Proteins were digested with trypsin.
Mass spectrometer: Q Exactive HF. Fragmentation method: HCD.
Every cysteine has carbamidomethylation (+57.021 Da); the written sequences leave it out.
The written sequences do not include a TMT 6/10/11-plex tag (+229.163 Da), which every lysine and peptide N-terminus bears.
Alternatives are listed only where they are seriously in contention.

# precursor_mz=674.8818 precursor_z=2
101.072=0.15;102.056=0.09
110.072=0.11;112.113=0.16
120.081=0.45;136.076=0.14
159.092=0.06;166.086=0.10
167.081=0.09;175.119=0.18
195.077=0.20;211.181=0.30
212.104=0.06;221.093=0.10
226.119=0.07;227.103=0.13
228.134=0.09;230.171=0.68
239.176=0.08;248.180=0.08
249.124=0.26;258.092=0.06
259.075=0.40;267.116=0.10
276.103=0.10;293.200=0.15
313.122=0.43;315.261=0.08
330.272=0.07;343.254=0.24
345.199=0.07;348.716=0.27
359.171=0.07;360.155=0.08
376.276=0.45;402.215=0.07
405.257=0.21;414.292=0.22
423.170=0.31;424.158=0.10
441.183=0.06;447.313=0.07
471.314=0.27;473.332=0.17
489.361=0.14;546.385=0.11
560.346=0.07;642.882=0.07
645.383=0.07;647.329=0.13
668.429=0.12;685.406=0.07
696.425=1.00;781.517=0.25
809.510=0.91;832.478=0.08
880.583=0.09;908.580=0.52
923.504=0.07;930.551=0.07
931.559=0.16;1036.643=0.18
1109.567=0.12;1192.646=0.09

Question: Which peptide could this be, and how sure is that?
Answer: LAGPQLVQM(+15.99)F (almost certain, 99%)

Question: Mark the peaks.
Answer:
- immonium Q, 101.07
- immonium F, 120.08
- y1, 166.09
- int AGP, 226.12
- cleaved tag, 230.17
- y2-64, 249.12
- y2, 313.12
- a1, 315.26
- b1, 343.25
- b2, 414.29
- y3-18, 423.17
- y3-17, 424.16
- y3, 441.18
- b3, 471.31
- prec-64^2+, 642.88
- a5, 668.43
- b5, 696.43
- a6, 781.52
- b6, 809.51
- a7, 880.58
- b7, 908.58
- b8, 1036.64